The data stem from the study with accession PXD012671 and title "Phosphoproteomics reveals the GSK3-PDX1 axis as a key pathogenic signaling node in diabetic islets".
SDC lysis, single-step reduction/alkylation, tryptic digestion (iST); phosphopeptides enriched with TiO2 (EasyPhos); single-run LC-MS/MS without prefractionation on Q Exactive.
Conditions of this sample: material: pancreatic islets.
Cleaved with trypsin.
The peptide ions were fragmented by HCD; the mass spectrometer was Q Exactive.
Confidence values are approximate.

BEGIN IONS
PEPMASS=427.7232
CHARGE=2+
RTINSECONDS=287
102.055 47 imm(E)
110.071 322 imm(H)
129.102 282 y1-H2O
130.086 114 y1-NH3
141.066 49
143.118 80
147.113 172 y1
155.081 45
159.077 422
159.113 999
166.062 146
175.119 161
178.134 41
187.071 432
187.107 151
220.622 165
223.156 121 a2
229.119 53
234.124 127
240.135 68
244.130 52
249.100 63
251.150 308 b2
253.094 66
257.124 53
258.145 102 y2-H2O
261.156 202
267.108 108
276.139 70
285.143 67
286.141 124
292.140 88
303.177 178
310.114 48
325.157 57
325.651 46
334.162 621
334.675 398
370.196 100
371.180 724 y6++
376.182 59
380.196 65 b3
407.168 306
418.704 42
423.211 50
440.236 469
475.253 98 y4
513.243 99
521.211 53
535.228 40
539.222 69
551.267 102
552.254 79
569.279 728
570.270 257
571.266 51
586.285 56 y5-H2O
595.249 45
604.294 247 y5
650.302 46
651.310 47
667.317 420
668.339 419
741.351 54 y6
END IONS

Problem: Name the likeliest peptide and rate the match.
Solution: LHEAQEK
Reliability: 90%

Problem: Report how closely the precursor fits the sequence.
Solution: Compared with the calculated m/z (427.7220), the error amounts to +2.9 ppm.

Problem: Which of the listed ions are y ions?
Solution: y1, y4, y5 and y6.